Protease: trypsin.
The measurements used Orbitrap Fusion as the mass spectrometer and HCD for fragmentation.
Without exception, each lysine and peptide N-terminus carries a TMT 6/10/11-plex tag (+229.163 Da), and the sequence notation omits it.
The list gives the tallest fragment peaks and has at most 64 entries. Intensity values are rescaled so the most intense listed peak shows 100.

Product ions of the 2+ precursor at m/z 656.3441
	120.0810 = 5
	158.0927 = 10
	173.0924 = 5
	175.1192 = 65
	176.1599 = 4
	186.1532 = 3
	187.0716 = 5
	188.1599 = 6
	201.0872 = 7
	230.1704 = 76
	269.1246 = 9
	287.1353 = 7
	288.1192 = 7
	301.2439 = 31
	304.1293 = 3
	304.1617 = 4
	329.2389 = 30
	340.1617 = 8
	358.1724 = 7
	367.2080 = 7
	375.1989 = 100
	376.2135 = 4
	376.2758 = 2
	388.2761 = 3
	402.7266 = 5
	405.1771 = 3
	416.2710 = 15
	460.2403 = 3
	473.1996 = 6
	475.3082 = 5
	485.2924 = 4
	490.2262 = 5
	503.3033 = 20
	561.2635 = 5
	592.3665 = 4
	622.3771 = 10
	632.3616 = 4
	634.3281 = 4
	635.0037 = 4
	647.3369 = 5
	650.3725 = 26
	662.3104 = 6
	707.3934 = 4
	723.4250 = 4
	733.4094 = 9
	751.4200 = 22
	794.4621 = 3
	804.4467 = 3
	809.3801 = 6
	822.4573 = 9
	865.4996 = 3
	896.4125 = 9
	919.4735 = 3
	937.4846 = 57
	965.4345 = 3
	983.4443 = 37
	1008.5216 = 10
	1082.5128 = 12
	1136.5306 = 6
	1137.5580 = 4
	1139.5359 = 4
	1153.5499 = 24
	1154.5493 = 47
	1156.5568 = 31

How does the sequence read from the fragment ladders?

With a charge of 2+, the precursor at m/z 656.3441 amounts to 1310.674 Da as a neutral molecule.

Here is the y series, read from the C-terminus and starting from water plus a proton (19.018):
y1 175.1192: +156.1014 = R
y2 304.1617: +129.0425 = E
y3 375.1989: +71.0372 = A
y4 490.2262: +115.0273 = D
y5 561.2635: +71.0373 = A
y6 662.3104: +101.0469 = T
y7 809.3801: +147.0697 = F
y8 896.4125: +87.0324 = S
y9 983.4443: +87.0318 = S
Last y ion to MH+: 328.24 = V with the terminal +229.16

b series, read from the N-terminus, starting from a proton (1.007):
b1 329.2389: +328.2316 = V with the terminal +229.16
b2 416.2710: +87.0321 = S
b3 503.3033: +87.0323 = S
b4 650.3725: +147.0692 = F
b5 751.4200: +101.0475 = T
b6 822.4573: +71.0373 = A
b7 937.4846: +115.0273 = D
b8 1008.5216: +71.0370 = A
b9 1137.5580: +129.0364 = E
From the last b ion to the whole peptide (MH+ - H2O): 156.11 = R

The peptide that matches is VSSFTADAER, with a calculated mass of 1310.667 Da.

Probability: 99%
Fragment matches: y1 +R at 175.1192; y2 +E at 304.1617; y3 +A at 375.1989; y4 +D at 490.2262; y5 +A at 561.2635; y6 +T at 662.3104; y7 +F at 809.3801; y8 +S at 896.4125; y9 +S at 983.4443; b1 +V at 329.2389; b2 +S at 416.2710; b3 +S at 503.3033; b4 +F at 650.3725; b5 +T at 751.4200; b6 +A at 822.4573; b7 +D at 937.4846; b8 +A at 1008.5216; b9 +E at 1137.5580; y1-NH3 at 158.0927; y2-NH3 at 287.1353; y3-NH3 at 358.1724; y4-NH3 at 473.1996; y9-H2O at 965.4345; b3-H2O at 485.2924; b4-H2O at 632.3616; b5-H2O at 733.4094; b6-H2O at 804.4467; b7-H2O at 919.4735; a1 at 301.2439; a2 at 388.2761; a3 at 475.3082; a4 at 622.3771; a5 at 723.4250; a6 at 794.4621; p-H2O(2+) at 647.3369; int. TA at 173.0924; int. AD at 187.0716; int. AE at 201.0872; int. TAD at 288.1192; immonium F at 120.0810; cleaved tag at 230.1704